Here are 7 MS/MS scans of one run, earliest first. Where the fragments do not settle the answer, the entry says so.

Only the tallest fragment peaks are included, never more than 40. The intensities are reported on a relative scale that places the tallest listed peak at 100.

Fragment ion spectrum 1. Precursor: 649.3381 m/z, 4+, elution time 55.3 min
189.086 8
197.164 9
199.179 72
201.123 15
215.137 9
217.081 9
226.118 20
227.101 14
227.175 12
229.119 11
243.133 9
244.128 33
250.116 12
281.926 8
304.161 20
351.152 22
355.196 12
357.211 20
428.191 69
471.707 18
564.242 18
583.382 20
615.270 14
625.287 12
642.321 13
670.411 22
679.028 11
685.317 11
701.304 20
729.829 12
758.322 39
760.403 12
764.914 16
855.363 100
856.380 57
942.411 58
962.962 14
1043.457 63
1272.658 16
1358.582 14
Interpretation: IIDKISPEKLVEWTSPGHMEER (very high, 99%)
Stretches of unproven order: D3-I5, P7-V11, M19-E20, E21-R22
Identified fragments:
internal TS	189.086
a_2	199.179
internal IS	201.123
internal PE	227.101
b_2	227.175
internal ID	229.119
internal DK	244.128
y_2	304.161
y_5^2	351.152
internal PEK	355.196
internal IDK	357.211
y_7^2	428.191
y_8^2	471.707
y_4	564.242
b_5	583.382
y_10^2	615.270
b_6	670.411
y_5	701.304
y_6	758.322
y_8	942.411
y_16^2	962.962
y_9	1043.457
y_11	1358.582

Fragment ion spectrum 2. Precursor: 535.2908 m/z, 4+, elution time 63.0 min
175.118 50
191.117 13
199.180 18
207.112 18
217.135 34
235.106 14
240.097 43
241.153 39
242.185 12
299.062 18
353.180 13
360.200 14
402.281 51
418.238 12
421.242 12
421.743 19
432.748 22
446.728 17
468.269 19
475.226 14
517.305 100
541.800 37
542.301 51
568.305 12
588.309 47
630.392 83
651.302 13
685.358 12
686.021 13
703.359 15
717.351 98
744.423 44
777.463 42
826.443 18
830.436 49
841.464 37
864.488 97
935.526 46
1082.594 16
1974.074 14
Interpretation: EQIKSLNNQFASFIDKVR as its M+1 isotope (high, 90%)
Stretches of unproven order: E1-Q9, K16-V17
Identified fragments:
y_1	175.118
internal SF-28	207.112
internal SF	235.106
b_2-18	240.097
internal IK	242.185
b_3-18	353.180
y_3	402.281
y_7^2	432.748
y_8^2	468.269
y_4	517.305
y_9^2	541.800
y_9^2 iso1	542.301
b_5-18	568.305
y_5	630.392
y_6	777.463
y_7	864.488
y_8	935.526
y_9	1082.594

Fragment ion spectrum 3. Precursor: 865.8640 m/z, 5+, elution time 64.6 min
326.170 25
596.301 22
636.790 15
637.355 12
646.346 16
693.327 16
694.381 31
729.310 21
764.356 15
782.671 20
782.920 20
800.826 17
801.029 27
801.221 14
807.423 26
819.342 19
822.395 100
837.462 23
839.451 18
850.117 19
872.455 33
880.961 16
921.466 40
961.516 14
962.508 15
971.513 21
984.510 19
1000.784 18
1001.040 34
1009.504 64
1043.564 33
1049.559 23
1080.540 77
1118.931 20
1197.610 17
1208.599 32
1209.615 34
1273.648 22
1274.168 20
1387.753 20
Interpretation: VPEPGYTKVPEPGSIKVPDQGFIKFPEPGAIKVPEQGYTK as its M+1 isotope (high, 90%)
Stretches of unproven order: V1-E3, P4-K8, P10-E11, P12-K24, P26-E27, P28-I31, P34-E35, Q36-K40
Identified fragments:
b_3	326.170
y_5	596.301
y_13^2	694.381
y_15^2	807.423
y_7	822.395
b_8	872.455
y_16^2	880.961
y_8	921.466
b_9	971.513
y_9	1049.559
b_11	1197.610
b_24-17^2	1274.168
y_13	1387.753

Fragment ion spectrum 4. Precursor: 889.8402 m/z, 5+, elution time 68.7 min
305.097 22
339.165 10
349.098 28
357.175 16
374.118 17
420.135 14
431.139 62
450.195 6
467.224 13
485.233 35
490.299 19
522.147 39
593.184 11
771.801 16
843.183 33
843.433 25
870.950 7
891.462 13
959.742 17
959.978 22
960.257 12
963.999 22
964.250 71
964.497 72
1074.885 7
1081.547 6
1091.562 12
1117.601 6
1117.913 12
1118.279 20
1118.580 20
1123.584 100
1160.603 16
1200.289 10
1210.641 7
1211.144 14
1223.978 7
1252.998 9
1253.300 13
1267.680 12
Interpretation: (ac)-MMC(cam)GAPSATQPATAETQHIADQVRSQLEEKENKKFPVFK (low, 60%)
Identified fragments:
b_2	305.097
internal MC(cam)G	349.098
internal PSAT	357.175
internal MC(cam)GA	420.135
internal PSATQ	485.233
y_4	490.299
b_4	522.147
b_5	593.184
y_18^2	1117.601
y_29^3	1123.584
y_20^2	1210.641
y_20^2 iso1	1211.144

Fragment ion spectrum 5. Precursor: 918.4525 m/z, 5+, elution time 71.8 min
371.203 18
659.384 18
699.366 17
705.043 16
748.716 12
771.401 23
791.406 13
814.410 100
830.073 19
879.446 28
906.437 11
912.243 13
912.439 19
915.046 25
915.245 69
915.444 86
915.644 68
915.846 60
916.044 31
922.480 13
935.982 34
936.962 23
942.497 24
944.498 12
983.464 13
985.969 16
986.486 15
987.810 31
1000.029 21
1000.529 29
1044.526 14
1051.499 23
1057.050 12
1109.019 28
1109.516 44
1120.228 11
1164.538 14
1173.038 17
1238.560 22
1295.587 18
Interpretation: RVDQLKSDQSRLDSELKNMQDMVEDYRNKYEDEINKR (high, 90%)
Stretches of unproven order: R1-D3, Q4-D8, Q9-D13, S14-E15, E24-D25, Y26-D32, E33-R37
Identified fragments:
b_3	371.203
y_5	659.384
b_18^3	705.043
b_19^3	748.716
b_13^2	771.401
b_20^3	791.406
y_12^2	814.410
b_15^2	879.446
b_23^3	906.437
precursor-17^5	915.046
precursor-17^5 iso1	915.245
precursor-17^5 iso2	915.444
precursor-17^5 iso3	915.644
b_16^2	935.982
b_8	942.497
y_15^2	985.969
b_25^3	987.810
b_17^2	1000.029
b_17^2 iso1	1000.529
y_16^2	1051.499
b_18^2	1057.050
y_17^2	1109.019
y_17^2 iso1	1109.516
y_18-17^2	1164.538
y_18^2	1173.038
y_19^2	1238.560
y_20^2	1295.587

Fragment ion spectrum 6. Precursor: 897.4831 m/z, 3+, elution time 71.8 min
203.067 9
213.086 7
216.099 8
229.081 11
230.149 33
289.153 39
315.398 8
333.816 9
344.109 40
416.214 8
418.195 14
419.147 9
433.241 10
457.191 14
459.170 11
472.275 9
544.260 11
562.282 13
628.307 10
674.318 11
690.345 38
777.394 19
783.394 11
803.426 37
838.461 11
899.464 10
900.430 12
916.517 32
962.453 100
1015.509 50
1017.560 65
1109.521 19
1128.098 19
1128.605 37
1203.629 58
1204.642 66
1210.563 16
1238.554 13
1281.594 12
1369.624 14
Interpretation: (carb)-FLEQQNKVLDTKWTLLQEQGTK (high, 90%)
Stretches of unproven order: F1-K12, Q19-K22
Identified fragments:
y_2-18	230.149
y_4-17	416.214
y_4	433.241
y_5	562.282
y_6	690.345
y_7	803.426
y_8	916.517
y_9	1017.560
y_10	1203.629
y_10 iso1	1204.642

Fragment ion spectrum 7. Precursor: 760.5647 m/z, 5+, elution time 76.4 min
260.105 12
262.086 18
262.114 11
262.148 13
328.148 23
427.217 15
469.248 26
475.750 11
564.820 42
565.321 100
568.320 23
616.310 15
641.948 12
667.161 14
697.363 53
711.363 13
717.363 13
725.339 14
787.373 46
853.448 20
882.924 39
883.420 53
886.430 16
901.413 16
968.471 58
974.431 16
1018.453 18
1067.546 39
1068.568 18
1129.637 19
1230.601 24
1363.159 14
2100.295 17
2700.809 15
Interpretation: TPEVTC(cam)VVVDVSHEDPEVQFNWYVDGVEVHNAK as its M+1 isotope (high, 90%)
Stretches of unproven order: T1-E3, T5-V7, V9-P16, E17-W22, G26-V27, H30-K33
Identified fragments:
internal C(cam)V	260.105
internal TC(cam)	262.086
b_3	328.148
b_4	427.217
y_4	469.248
y_5	568.320
y_6	697.363
b_7	787.373
y_8	853.448
b_16^2	882.924
b_16^2 iso1	883.420
b_8	886.430
y_9	968.471
y_10	1067.546
y_11	1230.601

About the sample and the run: The sample comes from Homo sapiens. Urine proteins processed on an MStern blot membrane plate, digested, analysed by LC-MS/MS on a Q Exactive with a 75 min gradient in DDA mode, 4 ul injection. The sample: material: urine; method: MStern blot, Q Exactive, 75 min gradient, DDA. The sample was digested using trypsin. Fragmented by HCD.